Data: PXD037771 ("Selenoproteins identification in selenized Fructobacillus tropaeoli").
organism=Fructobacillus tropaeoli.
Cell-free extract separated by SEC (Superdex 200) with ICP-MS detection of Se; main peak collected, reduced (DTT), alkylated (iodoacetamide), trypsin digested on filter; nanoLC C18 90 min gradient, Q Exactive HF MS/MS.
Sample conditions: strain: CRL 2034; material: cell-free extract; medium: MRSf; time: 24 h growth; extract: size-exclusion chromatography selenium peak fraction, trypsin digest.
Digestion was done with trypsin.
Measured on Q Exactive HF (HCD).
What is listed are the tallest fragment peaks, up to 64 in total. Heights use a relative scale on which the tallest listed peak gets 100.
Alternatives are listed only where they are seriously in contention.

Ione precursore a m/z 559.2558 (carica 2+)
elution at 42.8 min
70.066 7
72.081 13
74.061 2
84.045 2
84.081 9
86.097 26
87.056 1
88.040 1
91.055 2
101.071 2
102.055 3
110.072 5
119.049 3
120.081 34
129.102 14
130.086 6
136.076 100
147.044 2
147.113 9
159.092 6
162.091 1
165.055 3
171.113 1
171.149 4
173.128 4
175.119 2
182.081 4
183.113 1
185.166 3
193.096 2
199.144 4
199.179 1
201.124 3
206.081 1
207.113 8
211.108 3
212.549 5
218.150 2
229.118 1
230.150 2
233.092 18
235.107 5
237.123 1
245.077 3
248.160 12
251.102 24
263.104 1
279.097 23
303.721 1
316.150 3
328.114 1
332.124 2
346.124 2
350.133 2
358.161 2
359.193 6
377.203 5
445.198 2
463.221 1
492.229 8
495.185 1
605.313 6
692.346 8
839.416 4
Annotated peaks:
  136.076 imm Y
  120.081 imm F
  86.097 imm L/I
  251.102 a2
  279.097 b2
  129.102 y1-H2O
  248.160 y2
  147.113 y1
  84.081 imm K-NH3
  207.113 FS-CO internal
  492.229 y4
  692.346 y6
  605.313 y5
  130.086 y1-NH3
  359.193 y3-H2O
  235.107 FS internal
  377.203 y3
  173.128 SI-CO internal
  839.416 y7
  245.077 DE internal
  201.124 SI internal
  316.150 SID internal
  102.055 imm E
  230.150 y2-H2O
  84.045 imm E-H2O
  346.124 DET internal
  332.124 DFS-H2O internal
  350.133 DFS internal
  74.061 imm T
  358.161 IDE internal
  263.104 DF internal
  229.118 ID internal
  88.040 imm D
  183.113 SI-H2O internal
  495.185 b4-H2O
  463.221 DFSI internal
  328.114 DET-H2O internal
Call: YDFSIDETK, 0.99
Theoretical neutral mass: 1116.4975 Da; Error: -0.4 ppm; Share of listed intensity explained: 78%; Bonds covered: 7 of 8; Protein match: Phosphoenolpyruvate carboxylase (ppcA, A0ABM9MYX5); Location: 287-295; Species: Fructobacillus tropaeoli